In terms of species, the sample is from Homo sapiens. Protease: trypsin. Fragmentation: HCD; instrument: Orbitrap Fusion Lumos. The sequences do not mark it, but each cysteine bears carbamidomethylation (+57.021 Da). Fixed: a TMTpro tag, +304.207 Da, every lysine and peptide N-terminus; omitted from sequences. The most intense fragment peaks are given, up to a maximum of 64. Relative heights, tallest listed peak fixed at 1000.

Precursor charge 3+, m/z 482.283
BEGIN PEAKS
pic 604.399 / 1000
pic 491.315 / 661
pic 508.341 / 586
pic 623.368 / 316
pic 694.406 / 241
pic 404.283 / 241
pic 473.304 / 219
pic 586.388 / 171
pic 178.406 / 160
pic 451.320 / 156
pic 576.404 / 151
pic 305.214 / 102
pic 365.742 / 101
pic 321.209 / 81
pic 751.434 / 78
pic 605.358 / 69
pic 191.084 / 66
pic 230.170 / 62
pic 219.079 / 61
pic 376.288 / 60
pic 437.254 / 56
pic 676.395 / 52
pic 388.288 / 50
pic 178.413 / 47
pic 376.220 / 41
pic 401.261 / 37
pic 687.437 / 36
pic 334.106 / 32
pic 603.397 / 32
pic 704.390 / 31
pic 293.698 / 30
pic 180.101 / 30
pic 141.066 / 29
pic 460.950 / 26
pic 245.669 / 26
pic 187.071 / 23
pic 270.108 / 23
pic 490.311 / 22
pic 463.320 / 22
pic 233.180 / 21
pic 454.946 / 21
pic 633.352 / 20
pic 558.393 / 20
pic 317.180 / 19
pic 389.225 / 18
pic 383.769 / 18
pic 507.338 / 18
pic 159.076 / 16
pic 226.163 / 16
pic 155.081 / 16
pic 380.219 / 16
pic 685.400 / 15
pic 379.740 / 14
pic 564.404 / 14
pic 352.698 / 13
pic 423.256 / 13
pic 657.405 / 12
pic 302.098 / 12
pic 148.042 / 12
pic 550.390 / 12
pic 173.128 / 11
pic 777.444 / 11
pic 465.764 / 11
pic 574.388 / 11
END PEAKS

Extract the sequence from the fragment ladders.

Given a precursor m/z of 482.283 and a charge of 3+, the neutral mass equals 1443.827 Da.

y ions, from the C-terminus, starting at water plus a proton (19.018):
y1 451.320: +432.302 = K(+304.21)
y2 508.341: +57.021 = G
y3 623.368: +115.027 = D
y4 694.406: +71.038 = A
Gap from the last y ion to MH+: 750.43 = an unassigned stretch

b-ion ladder, read starting at the N-terminus, from a single proton (1.007):
b1 404.283: +403.276 = V with the terminal +304.21
b2 491.315: +87.032 = S
b3 604.399: +113.084 = L/I
b4 751.434: +147.035 = M(+15.99)

The matched peptide reads VSLM(ox)ADGK and has a calculated mass of 1443.825 Da. The steps do not tell L from I, so the letters chosen there are not shown by the ladders.

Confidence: 0.99
What each peak is: internal-AD-CO at 159.076 | internal-AD at 187.071 | internal-M(ox)A-CO at 191.084 | internal-M(ox)A at 219.079 | y1++ at 226.163 | whole tag at 305.214 | internal-M(ox)AD at 334.106 | a1 at 376.288 | b1 at 404.283 | y1 at 451.320 | prec-CH4SO+++ at 460.950 | a2 at 463.320 | b2-H2O at 473.304 | b2 at 491.315 | y2 at 508.341 | a3 at 576.404 | b3-H2O at 586.388 | b3 at 604.399 | y3-H2O at 605.358 | y3 at 623.368 | y4-H2O at 676.395 | b4-CH4SO at 687.437 | y4 at 694.406 | b4 at 751.434 | y5-CH4SO at 777.444